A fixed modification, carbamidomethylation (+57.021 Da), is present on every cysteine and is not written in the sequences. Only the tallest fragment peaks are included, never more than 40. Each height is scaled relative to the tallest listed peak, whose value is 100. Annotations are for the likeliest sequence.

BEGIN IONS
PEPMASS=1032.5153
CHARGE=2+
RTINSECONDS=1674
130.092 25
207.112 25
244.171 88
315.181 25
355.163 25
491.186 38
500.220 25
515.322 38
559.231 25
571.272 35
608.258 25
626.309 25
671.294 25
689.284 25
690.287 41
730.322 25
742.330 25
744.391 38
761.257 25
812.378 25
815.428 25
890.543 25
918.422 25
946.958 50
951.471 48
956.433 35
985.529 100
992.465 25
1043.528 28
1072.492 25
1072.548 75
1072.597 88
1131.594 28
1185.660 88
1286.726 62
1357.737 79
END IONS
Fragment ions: 515.32: y5, 689.28: b7-H2O, 690.29: b7-NH3, 744.39: y7, 815.43: y8, 985.53: y10, 992.47: b10, 1072.55: y11, 1185.66: y12, 1357.74: y14
Peptide candidates: {"GNPSSTYATLSGLADNTAVPK": "90%"}
PTMs: none; Precursor mass error: -0.5 ppm; Explained intensity: 37%; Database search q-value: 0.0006; Protein match: Gamma-soluble NSF attachment protein (T265_07569, A0A074ZGP8); Neutral mass: 2063.016 Da; Order taken from the database: G1-Y7, A8-T9, G12-L13, D15-N16, T17-K21

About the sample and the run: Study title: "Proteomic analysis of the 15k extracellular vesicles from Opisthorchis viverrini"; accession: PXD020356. The sample was prepared from Opisthorchis viverrini. Sample conditions: material: extracellular vesicles pelleting at 15,000 g (microvesicles); extract: EV cargo (luminal) proteins. Enzyme: trypsin. The instrument used was TripleTOF 6600.